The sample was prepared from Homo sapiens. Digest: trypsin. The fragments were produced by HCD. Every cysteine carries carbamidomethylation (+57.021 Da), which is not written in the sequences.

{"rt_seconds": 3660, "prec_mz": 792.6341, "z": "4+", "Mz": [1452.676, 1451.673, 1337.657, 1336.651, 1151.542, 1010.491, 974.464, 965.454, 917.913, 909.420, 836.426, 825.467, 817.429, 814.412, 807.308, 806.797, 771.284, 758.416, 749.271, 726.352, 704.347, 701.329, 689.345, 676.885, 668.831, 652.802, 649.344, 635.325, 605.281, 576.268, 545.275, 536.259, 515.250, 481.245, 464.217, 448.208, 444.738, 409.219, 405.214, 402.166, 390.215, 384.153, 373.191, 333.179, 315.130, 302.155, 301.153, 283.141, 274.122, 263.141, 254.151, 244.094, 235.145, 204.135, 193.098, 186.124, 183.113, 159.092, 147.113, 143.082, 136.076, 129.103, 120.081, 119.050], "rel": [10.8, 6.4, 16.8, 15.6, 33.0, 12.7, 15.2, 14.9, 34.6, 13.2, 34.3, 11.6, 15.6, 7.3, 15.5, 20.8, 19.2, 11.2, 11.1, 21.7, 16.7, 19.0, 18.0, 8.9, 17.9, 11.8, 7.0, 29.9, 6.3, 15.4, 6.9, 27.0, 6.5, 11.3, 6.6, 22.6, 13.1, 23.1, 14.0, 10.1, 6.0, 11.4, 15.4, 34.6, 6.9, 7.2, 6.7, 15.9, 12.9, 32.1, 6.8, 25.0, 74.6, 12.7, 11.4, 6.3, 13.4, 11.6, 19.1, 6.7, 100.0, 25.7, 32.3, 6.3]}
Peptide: YVAAMVLSAAGDALGYYN[Deamidated]GKWEFLQDGEK, 98%
PTMs: deamidation on N18
Chemical formula: C145H211N33O45S
Explained intensity: 71%
Backbone bonds with an ion: 16 of 28
Protein match: ADP-ribosylhydrolase ARH1 (ADPRH, P54922)
Taxon: Homo sapiens
Assigned peaks: F immonium 120.081, y1-H2O 129.103, Y immonium 136.076, internal-AA 143.082, y1 147.113, W immonium 159.092, internal-GK 186.124, a2 235.145, internal-QD 244.094, b2 263.141, internal-AAM 274.122, internal-N[Deamidated]GK 301.153, internal-AMV 302.155, internal-AAGD 315.130, y3 333.179, internal-VAAM 373.191, b4 405.214, y4 448.208, internal-YN[Deamidated]GK 464.217, b5 536.259, y5 576.268, b6 635.325, y11 2+ 668.831, y6 689.345, y12 2+ 726.352, b8-H2O 817.429, y7 836.426, y15-NH3 2+ 909.420, y15 2+ 917.913, y8 965.454, y16 2+ 974.464, y9 1151.542, y11 1336.651, y11 isotope 1337.657, y12 1451.673, y12 isotope 1452.676